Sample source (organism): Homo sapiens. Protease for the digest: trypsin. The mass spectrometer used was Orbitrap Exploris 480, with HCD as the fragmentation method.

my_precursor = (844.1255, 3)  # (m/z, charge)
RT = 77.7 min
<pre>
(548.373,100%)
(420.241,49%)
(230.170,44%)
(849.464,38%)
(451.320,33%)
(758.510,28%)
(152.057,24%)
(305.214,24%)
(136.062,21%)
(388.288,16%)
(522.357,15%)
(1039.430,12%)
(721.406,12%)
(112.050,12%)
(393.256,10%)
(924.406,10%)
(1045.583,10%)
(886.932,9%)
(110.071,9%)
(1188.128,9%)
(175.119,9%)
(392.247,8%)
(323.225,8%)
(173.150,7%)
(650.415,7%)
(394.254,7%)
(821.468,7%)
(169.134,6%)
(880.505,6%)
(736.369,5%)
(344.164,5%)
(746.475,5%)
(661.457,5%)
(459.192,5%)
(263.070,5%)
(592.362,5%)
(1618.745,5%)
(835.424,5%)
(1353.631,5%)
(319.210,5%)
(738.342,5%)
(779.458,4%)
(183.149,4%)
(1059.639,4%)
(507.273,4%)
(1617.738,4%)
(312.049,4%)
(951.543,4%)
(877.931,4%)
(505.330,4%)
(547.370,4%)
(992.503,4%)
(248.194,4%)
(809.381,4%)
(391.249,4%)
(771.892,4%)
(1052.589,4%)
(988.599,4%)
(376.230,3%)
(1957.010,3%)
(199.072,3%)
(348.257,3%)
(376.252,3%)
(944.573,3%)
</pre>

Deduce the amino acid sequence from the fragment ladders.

The neutral mass calculated from the precursor m/z 844.1255 and charge 3+ is 2529.355 Da.

y fragments, read from the C-terminus, starting with one water and one proton (19.018):
y1 451.320: +432.302 = K(+304.21)
y2 548.373: +97.053 = P
y3 661.457: +113.084 = L/I
y4 758.510: +97.053 = P
y6 988.599: +230.089 = a gap consistent with E + T, or M + V
y7 1059.639: +71.040 = A
Step from the final y ion to the whole peptide (MH+): 1470.72 = unidentified residues

From the N-terminus, the b series, with one proton (1.007) as its origin:
b1 420.241: +419.234 = perhaps D, after taking off the terminal +304.21
b2 507.273: +87.032 = S
b4 738.342: +231.069 = a gap consistent with A + C(+57.02)
b5 809.381: +71.039 = A
b6 924.406: +115.025 = D
b7 1039.430: +115.024 = D

Joining the ladders at b 1039.430 and y 1059.639: 432.30 = K(+304.21)

Partial sequence: <419.234>S<231.069>ADDK(+304.21)A<230.089>PLPK(+304.21). Read L as L or I.

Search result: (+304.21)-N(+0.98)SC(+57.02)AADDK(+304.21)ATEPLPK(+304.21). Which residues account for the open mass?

419.234 = (+304.21)-N(+0.98) (calculated 419.234)
231.069 = C(+57.02)A (calculated 231.068)
230.089 = TE (calculated 230.090)
Whole peptide: calculated 2529.357 Da, measured 2529.355.

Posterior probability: 99%
Peak labels: 305.21: whole tag, 392.25: a1, 420.24: b1, 451.32: y1, 507.27: b2, 548.37: y2, 661.46: y3, 736.37: b8(2+), 738.34: b4, 746.48: y8(2+), 758.51: y4, 771.89: b9(2+), 809.38: b5, 877.93: b11-H2O(2+), 886.93: b11(2+), 924.41: b6, 988.60: y6, 1039.43: b7, 1059.64: y7